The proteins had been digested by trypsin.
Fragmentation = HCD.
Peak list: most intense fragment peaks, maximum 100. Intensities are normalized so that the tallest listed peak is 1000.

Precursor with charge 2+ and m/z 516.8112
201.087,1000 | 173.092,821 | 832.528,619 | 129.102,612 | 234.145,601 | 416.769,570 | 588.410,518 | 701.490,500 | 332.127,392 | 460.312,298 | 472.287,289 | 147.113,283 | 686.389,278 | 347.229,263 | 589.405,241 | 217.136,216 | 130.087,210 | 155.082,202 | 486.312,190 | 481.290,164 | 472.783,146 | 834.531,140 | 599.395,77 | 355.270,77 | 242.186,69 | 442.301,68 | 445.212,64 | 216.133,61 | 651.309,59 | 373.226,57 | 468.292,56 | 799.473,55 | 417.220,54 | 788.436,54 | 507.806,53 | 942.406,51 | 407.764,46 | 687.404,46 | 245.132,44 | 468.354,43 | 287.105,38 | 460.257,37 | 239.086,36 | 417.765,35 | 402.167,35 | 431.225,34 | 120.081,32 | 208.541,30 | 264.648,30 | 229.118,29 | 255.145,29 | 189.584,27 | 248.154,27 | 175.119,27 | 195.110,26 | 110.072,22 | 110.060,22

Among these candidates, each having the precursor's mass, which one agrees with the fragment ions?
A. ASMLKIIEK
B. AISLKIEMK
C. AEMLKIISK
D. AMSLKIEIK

Candidate C. Per candidate, the matched b and y ions number 2 for A, 2 for B, 14 for C and 2 for D.

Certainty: very strong, 99%
Fragment ions:
b2	201.087
a2	173.092
y7	832.528
y1-H2O	129.102
y2	234.145
y7(2+)	416.769
y5	588.410
y6	701.490
b3	332.127
y4	460.312
y8-H2O(2+)	472.287
y1	147.113
b6	686.389
y3	347.229
internal ML-CO	217.136
y1-NH3	130.087
internal MLKI	486.312
y8(2+)	481.290
internal LKI	355.270
internal LK	242.186
y4-H2O	442.301
b4	445.212
y2-H2O	216.133
internal MLK	373.226
b7	799.473
p-H2O(2+)	507.806
y7-H2O(2+)	407.764
internal ML	245.132
internal LKII	468.354